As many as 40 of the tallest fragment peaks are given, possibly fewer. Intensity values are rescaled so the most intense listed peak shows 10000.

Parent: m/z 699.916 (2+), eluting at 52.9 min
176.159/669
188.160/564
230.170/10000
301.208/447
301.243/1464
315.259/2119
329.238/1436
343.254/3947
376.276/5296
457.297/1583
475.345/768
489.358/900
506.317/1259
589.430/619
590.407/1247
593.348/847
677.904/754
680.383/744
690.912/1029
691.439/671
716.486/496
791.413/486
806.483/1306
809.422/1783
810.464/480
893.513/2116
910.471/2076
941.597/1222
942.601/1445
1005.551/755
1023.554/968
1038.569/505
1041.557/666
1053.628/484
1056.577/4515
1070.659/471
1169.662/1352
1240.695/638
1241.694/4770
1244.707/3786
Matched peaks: y1 = 376.276 | y2 = 489.358 | y3 = 590.407 | y5 = 806.483 | y6 = 893.513 | y7 = 1056.577 | b1 = 343.254 | b2 = 506.317 | b3 = 593.348 | b4 = 680.383 | b5 = 809.422 | b6 = 910.471 | b7 = 1023.554 | y7-H2O = 1038.569 | b5-H2O = 791.413 | b7-H2O = 1005.551 | a1 = 315.259 | p-H2O^2 = 690.912 | whole tag = 230.170
Shortlist: {"(tmt)-IYSSETIK(tmt)": 0.99}
Mods: a TMT 6/10/11-plex tag on the N-terminus and a TMT 6/10/11-plex tag on K8; Chemical formula: C58[13C]8H109N11[15N]2O19; Calculated mass: 1397.8172 Da; Matched intensity: 63%; Bonds covered: 7 of 7; Source protein: Unconventional myosin-VI (MYO6, A0ABI7XDY8); Residues: 106-113; Measured neutral mass: 1397.817 Da

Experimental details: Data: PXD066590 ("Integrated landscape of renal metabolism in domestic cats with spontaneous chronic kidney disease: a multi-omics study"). The sample was taken from Felis catus. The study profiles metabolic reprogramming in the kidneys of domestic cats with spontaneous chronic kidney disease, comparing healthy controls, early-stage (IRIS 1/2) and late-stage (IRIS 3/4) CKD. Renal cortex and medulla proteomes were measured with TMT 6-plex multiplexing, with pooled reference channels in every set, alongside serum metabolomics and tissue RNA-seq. The proteins underwent trypsin digestion. Tandem mass spectra were obtained on Orbitrap Fusion Lumos.